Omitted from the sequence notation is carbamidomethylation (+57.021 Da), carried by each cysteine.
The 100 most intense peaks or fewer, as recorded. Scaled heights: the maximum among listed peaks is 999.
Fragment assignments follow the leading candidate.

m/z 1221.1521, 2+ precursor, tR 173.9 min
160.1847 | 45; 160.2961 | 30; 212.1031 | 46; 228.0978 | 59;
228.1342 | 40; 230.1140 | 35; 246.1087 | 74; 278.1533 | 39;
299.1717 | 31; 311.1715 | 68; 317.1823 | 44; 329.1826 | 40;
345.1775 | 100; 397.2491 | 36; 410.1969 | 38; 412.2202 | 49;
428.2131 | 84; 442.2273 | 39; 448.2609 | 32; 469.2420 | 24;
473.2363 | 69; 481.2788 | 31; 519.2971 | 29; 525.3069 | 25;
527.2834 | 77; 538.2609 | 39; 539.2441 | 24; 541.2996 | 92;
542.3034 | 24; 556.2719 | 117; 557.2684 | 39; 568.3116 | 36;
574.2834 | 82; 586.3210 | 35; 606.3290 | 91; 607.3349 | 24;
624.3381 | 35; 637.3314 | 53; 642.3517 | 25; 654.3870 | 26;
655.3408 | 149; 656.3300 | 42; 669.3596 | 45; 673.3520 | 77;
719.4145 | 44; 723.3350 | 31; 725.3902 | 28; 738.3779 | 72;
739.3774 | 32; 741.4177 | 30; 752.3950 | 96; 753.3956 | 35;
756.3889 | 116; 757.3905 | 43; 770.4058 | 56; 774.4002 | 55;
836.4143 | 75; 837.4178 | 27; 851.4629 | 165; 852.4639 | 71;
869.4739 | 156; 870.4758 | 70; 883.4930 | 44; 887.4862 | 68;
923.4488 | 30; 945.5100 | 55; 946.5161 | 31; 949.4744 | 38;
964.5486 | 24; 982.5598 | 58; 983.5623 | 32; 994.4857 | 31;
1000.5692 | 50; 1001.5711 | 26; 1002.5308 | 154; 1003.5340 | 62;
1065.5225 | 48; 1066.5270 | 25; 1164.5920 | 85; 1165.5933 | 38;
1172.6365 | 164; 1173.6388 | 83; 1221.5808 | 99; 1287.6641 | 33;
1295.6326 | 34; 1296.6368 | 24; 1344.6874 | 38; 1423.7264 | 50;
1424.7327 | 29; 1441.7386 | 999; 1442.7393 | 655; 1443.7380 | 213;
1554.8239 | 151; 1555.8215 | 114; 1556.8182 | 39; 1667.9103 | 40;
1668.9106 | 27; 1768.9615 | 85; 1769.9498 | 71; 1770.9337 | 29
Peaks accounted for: 278.1533 y2 +MK, 448.2609 y4 +AV, 519.2971 y5 +A, 606.3290 y6 +S, 719.4145 y7 +I, 945.5100 y9 +PE, 1002.5308 y10 +G, 1172.6365 y12 +GI, 1287.6641 y13 +D, 1344.6874 y14 +G, 1441.7386 y15 +P, 1554.8239 y16 +I, 1667.9103 y17 +L, 1768.9615 y18 +T, 246.1087 b3 +SSA, 345.1775 b4 +V, 473.2363 b5 +Q, 574.2834 b6 +T, 673.3520 b7 +V, 774.4002 b8 +T, 887.4862 b9 +L, 1000.5692 b10 +I, 1423.7264 y15-H2O, 228.0978 b3-H2O, 556.2719 b6-H2O, 655.3408 b7-H2O, 656.3300 b7-NH3, 756.3889 b8-H2O, 869.4739 b9-H2O, 982.5598 b10-H2O, 317.1823 a4, 212.1031 internal QT-H2O, 228.1342 internal VQ, 230.1140 internal QT, 299.1717 internal AVQ, 311.1715 internal VQT-H2O, 329.1826 internal VQT, 607.3349 y6 isotope, 757.3905 b8-H2O isotope, 870.4758 b9-H2O isotope, 946.5161 y9 isotope, 983.5623 b10-H2O isotope, 1001.5711 b10 isotope, 1003.5340 y10 isotope, 1173.6388 y12 isotope, 1424.7327 y15-H2O isotope, 1442.7393 y15 isotope, 1443.7380 y15 2nd isotope, 1555.8215 y16 isotope, 1556.8182 y16 2nd isotope, 1668.9106 y17 isotope, 1769.9498 y18 isotope
Proposed peptide: SSAVQTVTLIPGDGIGPEISAAVMK (prob. 0.99)
Modifications: none; Molecular formula: C106H181N27O36S; Calculated monoisotopic mass: 2440.2883 Da; Mass error: +0.5 ppm; Matched intensity: 70%; Backbone bonds with an ion: 18 of 24; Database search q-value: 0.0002; Observed mass: 2440.290 Da; Residues whose order the peaks leave open: S1-A3, G14-I15, P17-E18, A22-V23, M24-K25

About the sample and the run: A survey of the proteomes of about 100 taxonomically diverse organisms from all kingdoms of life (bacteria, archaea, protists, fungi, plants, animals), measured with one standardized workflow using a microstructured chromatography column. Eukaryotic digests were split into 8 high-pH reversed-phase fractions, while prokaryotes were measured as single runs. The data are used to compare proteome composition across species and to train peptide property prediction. Experimental condition: organism: Gallus gallus; fraction: high-pH fraction 7. The digestion used trypsin. Which instrument and fragmentation? Q Exactive and HCD.